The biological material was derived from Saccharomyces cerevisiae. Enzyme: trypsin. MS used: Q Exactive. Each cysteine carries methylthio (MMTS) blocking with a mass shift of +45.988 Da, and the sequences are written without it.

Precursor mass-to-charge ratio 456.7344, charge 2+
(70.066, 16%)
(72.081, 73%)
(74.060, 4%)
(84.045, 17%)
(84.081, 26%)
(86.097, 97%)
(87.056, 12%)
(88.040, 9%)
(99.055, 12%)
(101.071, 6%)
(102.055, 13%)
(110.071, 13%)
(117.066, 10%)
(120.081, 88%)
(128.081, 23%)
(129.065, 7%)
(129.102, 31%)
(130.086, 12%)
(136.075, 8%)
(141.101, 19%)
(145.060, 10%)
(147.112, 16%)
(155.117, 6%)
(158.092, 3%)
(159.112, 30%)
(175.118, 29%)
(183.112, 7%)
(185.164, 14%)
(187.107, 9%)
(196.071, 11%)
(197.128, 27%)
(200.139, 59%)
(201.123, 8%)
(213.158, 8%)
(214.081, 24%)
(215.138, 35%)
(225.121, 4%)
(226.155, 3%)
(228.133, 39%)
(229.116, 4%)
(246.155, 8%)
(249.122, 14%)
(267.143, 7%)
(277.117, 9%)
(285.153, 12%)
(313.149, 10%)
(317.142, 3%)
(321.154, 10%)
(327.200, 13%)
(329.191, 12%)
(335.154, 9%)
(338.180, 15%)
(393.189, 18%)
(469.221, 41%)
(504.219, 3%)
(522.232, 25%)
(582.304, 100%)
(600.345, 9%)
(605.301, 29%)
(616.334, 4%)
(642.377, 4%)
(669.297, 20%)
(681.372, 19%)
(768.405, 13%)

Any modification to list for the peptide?
None to report.

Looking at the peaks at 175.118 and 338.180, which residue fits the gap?
Delta = 163.062; match: tyrosine (Y) (residue mass 163.063).

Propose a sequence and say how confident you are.
GSSVIMYR (99%)

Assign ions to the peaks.
175.12 y1; 338.18 y2; 469.22 y3; 582.30 y4; 681.37 y5; 768.41 y6; 145.06 b2; 158.09 y1-NH3; 321.15 y2-NH3; 214.08 b3-H2O; 313.15 b4-H2O; 117.07 a2; 72.08 immonium V; 86.10 immonium L/I; 136.08 immonium Y

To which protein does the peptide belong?
Sphingosine-1-phosphate lyase (DPL1, Q05567), residues 387 to 394.

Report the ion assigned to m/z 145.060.
The ion observed at m/z 145.060 is b2. It represents the first 2 residues (GS), charge 1+.

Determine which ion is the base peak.
The signal at m/z 582.304 is annotated y4: the last 4 residues (IMYR), charge 1+.